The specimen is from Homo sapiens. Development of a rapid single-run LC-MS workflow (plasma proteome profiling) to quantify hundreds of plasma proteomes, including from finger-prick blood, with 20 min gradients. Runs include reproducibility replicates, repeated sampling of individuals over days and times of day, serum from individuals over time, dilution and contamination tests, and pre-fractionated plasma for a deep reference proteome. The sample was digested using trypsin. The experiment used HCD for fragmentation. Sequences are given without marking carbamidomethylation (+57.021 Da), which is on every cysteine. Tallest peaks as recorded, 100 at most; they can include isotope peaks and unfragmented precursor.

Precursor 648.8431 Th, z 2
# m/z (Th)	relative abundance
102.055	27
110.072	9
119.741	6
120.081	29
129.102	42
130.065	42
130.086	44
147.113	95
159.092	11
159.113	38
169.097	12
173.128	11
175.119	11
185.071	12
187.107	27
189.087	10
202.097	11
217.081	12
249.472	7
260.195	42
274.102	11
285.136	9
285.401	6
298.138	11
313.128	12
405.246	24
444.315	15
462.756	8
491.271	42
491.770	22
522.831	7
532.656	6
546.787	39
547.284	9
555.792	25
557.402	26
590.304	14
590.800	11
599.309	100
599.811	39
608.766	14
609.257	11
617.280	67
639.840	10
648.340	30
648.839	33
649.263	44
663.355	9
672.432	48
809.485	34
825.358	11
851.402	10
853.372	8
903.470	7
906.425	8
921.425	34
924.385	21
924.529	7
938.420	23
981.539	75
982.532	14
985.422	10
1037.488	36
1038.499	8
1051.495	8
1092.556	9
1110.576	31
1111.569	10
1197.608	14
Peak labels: 147.113 y1, 260.195 y2, 444.315 y4, 557.402 y5, 672.432 y6, 809.485 y7, 405.246 y7++, 462.756 y8++, 981.539 y9, 491.271 y9++, 1110.576 y10, 555.792 y10++, 1197.608 y11, 599.309 y11++, 187.107 b2, 313.128 b6++, 853.372 b8, 1037.488 b10, 129.102 y1-H2O, 130.086 y1-NH3, 1092.556 y10-H2O, 546.787 y10-H2O++, 590.304 y11-H2O++, 169.097 b2-H2O, 298.138 b3-H2O, 159.113 a2, 639.840 p-H2O++, 648.839 p++, 189.087 internal SE-CO, 217.081 internal SE, 274.102 internal SEG, 102.055 imm(E), 110.072 imm(H), 491.770 y9++ isotope, 547.284 y10-H2O++ isotope, 599.811 y11++ isotope, 1038.499 b10 isotope
Candidate peptides:
- VSEGN[+0.9840]HDIALIK, 0.99
Modifications: deamidation on N5
Molecular formula: C56H93N15O20
Calculated mass: 1295.6721 Da
Matched intensity: 67%
Protein match: Plasma kallikrein (KLKB1, P03952)
Position in protein: 477-488
Measured neutral mass: 1295.672 Da
Residues whose order the peaks leave open: A9-L10